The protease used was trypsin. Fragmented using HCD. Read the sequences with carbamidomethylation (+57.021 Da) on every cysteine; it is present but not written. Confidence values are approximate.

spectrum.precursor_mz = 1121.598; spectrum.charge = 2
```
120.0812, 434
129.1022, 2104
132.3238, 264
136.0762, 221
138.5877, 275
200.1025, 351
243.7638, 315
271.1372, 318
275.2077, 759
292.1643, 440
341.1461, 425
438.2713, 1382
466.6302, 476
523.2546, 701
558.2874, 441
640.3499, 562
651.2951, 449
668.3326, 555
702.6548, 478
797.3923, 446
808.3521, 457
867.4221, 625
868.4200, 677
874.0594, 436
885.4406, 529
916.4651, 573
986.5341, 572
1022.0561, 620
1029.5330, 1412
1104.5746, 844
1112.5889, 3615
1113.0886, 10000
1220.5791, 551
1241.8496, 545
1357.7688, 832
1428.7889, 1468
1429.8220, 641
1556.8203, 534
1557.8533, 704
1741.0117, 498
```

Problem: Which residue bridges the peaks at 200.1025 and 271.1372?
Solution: The difference is 71.0347, which corresponds to alanine (A), residue mass 71.0371.

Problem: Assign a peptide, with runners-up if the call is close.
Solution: QAASSLQQASLKLFEMAYKK - 99%

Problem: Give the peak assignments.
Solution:
imm. F 120.0812
y1-H2O 129.1022
imm. Y 136.0762
b2 200.1025
b3 271.1372
y2 275.2077
YK internal 292.1643
b4-NH3 341.1461
y3 438.2713
b6 558.2874
y5 640.3499
b7-H2O 668.3326
b9-H2O 867.4221
b9-NH3 868.4200
b9 885.4406
y7 916.4651
y17^2 986.5341
y18^2 1022.0561
y8 1029.5330
prec-H2O^2 1112.5889
prec-NH3^2 1113.0886
y11 1357.7688
y12 1428.7889

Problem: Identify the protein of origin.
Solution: Stress-70 protein, mitochondrial (HSPA9, P38646), residues 635 to 654.